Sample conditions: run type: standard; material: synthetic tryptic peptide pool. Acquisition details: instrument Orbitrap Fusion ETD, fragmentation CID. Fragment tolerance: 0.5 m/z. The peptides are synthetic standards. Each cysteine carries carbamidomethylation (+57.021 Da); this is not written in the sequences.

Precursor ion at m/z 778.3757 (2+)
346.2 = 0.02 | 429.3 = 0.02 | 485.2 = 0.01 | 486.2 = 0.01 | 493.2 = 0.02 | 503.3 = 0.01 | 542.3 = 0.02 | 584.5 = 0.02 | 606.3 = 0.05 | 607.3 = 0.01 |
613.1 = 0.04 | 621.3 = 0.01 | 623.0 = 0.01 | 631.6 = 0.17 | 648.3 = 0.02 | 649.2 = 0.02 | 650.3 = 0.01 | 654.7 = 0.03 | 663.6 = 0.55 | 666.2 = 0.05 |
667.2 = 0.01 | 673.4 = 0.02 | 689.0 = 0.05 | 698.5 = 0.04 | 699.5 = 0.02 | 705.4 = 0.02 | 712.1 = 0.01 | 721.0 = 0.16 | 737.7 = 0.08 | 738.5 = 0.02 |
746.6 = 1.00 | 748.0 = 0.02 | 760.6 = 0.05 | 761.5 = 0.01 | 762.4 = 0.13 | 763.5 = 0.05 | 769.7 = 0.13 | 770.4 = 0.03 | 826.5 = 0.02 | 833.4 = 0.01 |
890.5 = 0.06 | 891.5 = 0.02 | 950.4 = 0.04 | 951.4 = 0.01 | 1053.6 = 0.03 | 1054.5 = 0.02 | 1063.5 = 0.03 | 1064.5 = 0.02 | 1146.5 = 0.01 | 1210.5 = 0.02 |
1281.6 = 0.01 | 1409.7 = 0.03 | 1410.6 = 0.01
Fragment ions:
y3+ +AQK 346.2
y4+ +M[Oxidation] 493.2
y5+ +L 606.3
y7+ +GV 762.4
y8+ +K 890.5
y9+ +Y 1053.6
y11++ +GN 613.1
y12++ +T 663.6
y13++ +D 721.0
b6+ 666.2
b9+ +KGV 950.4
b10+ +L 1063.5
b11+ +M[Oxidation] 1210.5
b12+ +A 1281.6
b13+ +Q 1409.7
b6-NH3+ 649.2
prec-H2O++ 769.7
y5+ isotope 607.3
b6-NH3+ isotope 650.3
b6+ isotope 667.2
y7+ isotope 763.5
y8+ isotope 891.5
b9+ isotope 951.4
y9+ isotope 1054.5
b10+ isotope 1064.5
b13+ isotope 1410.6
Proposed peptide: DDTGNYKGVLM[Oxidation]AQK
Probability: 99%
Modified residues: oxidation on M11; Precursor error: +1.3 ppm; Matched intensity: 48%; Backbone bonds with an ion: 11 of 13; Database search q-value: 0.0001; Precursor neutral mass: 1554.737 Da